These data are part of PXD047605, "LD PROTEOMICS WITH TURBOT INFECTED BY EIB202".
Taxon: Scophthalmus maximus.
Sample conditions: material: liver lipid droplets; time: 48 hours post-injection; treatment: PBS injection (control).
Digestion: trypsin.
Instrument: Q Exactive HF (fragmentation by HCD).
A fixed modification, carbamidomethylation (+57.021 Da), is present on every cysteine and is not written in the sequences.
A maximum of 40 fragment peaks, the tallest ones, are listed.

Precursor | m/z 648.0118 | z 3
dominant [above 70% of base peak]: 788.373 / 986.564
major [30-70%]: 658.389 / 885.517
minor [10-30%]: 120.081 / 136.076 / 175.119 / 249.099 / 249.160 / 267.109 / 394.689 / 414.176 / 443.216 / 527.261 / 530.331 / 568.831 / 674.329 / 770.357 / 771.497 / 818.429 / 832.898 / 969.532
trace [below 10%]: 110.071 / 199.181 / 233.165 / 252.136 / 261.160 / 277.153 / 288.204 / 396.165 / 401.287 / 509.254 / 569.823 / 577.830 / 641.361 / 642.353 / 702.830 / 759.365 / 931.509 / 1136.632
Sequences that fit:
* EHFLFNPATNLQEIIR [0.99]
Chemical formula: C89H136N24O25
Calculated mass: 1941.0108 Da
Matched intensity: 79%
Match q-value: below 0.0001
Stretches of unproven order: E1-H2, N10-L11
Explained peaks:
| m/z | ion |
|---|---|
| 788.373 | b6 |
| 986.564 | y8 |
| 658.389 | y5 |
| 885.517 | y7 |
| 120.081 | Imm-F |
| 530.331 | y4 |
| 267.109 | b2 |
| 414.176 | b3 |
| 527.261 | b4 |
| 674.329 | b5 |
| 568.831 | y10-H2O++ |
| 175.119 | y1 |
| 249.099 | b2-H2O |
| 969.532 | y8-NH3 |
| 770.357 | b6-H2O |
| 394.689 | b6++ |
| 443.216 | b7++ |
| 401.287 | y3 |
| 396.165 | b3-H2O |
| 288.204 | y2 |
| 233.165 | int. FL-CO |
| 261.160 | int. FL |
| 509.254 | b4-H2O |
| 577.830 | y10++ |
| 641.361 | y5-NH3 |
| 110.071 | Imm-H |
| 1136.632 | y10-H2O |